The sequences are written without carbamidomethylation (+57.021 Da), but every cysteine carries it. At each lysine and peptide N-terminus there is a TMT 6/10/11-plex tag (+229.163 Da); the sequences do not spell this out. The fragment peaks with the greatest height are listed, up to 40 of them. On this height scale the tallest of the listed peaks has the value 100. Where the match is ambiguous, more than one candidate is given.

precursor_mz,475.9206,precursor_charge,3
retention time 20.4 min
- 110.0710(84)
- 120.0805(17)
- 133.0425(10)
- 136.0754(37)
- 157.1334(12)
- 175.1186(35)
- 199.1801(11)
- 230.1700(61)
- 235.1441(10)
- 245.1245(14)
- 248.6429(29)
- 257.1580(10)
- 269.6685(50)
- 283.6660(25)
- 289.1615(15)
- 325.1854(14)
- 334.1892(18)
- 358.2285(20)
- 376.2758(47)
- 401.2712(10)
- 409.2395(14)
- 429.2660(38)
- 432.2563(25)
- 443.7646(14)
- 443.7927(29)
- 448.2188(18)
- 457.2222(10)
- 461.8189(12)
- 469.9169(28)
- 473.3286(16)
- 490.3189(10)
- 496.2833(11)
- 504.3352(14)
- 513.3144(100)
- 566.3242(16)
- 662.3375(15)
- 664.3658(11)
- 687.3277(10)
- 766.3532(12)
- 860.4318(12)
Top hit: QAHTMDPQLR
Certainty: very strong
Mods: only the fixed ones
Formula: C57[13C]4H101N18[15N]O18S
Calculated mass: 1424.7397 Da
Precursor mass error: +0.2 ppm
Intensity explained: 54%
Cleavages seen: 6 of 9
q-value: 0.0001
Protein: Fatty acid synthase (FASN, A0ABI7YDG3)
Organism: Felis catus
Observed mass: 1424.740 Da
Residues whose order the peaks leave open: M5-D6, P7-L9
Marked peaks:
mz,ion
175.1186,y1 +R
513.3144,y4 +PQL
257.1580,y4^2+
860.4318,y7 +TMD
358.2285,b1 +Q
429.2660,b2 +A
566.3242,b3 +H
283.6660,b3^2+
334.1892,b4^2+ +T
457.2222,b6^2+ +MD
496.2833,y4-NH3
325.1854,b4-H2O^2+
448.2188,b6-H2O^2+
401.2712,a2
469.9169,precursor-H2O^3+
110.0710,immonium H
230.1700,cleaved tag

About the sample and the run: Organism of origin: Felis catus. Conditions of this sample: material: kidney medulla. Proteins were digested with trypsin. The measurements were made on Orbitrap Fusion Lumos.